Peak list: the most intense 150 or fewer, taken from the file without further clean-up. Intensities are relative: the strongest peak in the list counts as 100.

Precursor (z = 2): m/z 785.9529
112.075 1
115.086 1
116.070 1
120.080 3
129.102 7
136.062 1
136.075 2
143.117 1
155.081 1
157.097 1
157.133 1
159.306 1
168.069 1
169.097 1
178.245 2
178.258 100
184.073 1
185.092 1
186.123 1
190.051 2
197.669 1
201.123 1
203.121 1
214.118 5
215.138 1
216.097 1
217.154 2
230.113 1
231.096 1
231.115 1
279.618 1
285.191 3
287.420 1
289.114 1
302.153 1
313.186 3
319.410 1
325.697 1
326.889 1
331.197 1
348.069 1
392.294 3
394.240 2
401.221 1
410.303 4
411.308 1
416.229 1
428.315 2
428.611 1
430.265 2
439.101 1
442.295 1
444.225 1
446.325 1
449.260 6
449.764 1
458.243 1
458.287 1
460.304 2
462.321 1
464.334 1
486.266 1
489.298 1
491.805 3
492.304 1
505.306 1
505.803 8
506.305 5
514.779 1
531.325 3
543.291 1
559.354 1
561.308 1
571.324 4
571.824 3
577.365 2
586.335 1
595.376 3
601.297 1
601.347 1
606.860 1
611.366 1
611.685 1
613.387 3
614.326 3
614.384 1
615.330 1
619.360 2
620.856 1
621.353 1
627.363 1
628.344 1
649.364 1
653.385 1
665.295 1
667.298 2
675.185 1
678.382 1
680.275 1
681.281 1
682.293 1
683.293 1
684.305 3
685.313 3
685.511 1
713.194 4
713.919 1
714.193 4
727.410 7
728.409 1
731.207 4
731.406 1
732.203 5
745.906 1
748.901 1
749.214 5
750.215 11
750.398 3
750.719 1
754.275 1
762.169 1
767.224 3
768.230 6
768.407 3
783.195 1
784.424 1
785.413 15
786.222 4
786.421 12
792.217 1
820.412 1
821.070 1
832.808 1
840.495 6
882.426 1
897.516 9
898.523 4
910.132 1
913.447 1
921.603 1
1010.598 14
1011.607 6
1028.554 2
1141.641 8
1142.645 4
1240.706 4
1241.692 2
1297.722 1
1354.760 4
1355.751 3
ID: VGSNKGAIIGLMVGGVV
Est. probability: 99%
PTMs: none | Formula: C69H123N19O20S | Precursor error: -0.0 ppm | Cleavages seen: 12 of 16 | Source protein: Amyloid-beta precursor protein (APP, P05067)
What each peak is: {"129.102": "a2", "157.097": "b2", "214.118": "internal-VGG", "217.154": "y2", "302.153": "internal-GLM", "313.186": "y4-H2O", "331.197": "y4", "401.221": "internal-GLMV", "430.265": "y5", "449.260": "b10++", "449.764": "b10++ iso1", "486.266": "b5", "505.803": "b11++", "506.305": "b11++ iso1", "543.291": "b6", "561.308": "y6", "571.324": "b12++", "571.824": "b12++ iso1", "614.326": "b7", "615.330": "b7 iso1", "620.856": "b13++", "621.353": "b13++ iso1", "649.364": "b14++", "727.410": "b8", "728.409": "b8 iso1", "731.406": "y8", "840.495": "b9", "897.516": "b10", "898.523": "b10 iso1", "1010.598": "b11", "1011.607": "b11 iso1", "1141.641": "b12", "1142.645": "b12 iso1", "1240.706": "b13", "1297.722": "b14", "1354.760": "b15"}

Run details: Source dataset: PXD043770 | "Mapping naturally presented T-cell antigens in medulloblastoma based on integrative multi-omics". The material is from Homo sapiens. Conditions of this sample: material: brain tumor tissue; clinical group: medulloblastoma; extract: HLA class II immunoprecipitation (Tü39 and L243). Protease: none. The mass spectrometer used was Orbitrap Fusion Lumos, with HCD as the fragmentation method.